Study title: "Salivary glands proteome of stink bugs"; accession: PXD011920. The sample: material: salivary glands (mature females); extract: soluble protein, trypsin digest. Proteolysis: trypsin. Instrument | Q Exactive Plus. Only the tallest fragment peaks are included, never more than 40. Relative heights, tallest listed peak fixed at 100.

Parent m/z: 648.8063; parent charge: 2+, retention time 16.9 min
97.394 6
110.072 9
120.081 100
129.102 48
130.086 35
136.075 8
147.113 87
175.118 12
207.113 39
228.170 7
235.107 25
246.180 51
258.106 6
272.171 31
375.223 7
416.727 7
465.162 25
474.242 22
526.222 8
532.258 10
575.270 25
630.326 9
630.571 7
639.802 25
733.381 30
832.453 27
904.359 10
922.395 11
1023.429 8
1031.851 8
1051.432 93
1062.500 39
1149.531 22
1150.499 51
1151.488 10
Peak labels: 147.11 is y1+ | 246.18 is y2+ | 375.22 is y3+ | 733.38 is y6+ | 832.45 is y7+ | 416.73 is y7++ | 474.24 is y8++ | 1062.50 is y9+ | 1149.53 is y10+ | 575.27 is y10++ | 235.11 is b2+ | 465.16 is b4+ | 922.40 is b8+ | 1051.43 is b9+ | 526.22 is b9++ | 1150.50 is b10+ | 129.10 is y1-H2O+ | 130.09 is y1-NH3+ | 228.17 is y2-H2O+ | 207.11 is a2+ | 1023.43 is a9+ | 639.80 is p-H2O++ | 120.08 is Imm-F
Top candidate: FSDDVSRDEVK, probability 0.99
Modifications: none
Formula: C54H85N15O22
Calculated monoisotopic mass: 1295.5994 Da
Precursor mass error: -1.0 ppm
Intensity explained: 86%
Bond coverage: 8 of 10
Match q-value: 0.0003
Neutral mass: 1295.598 Da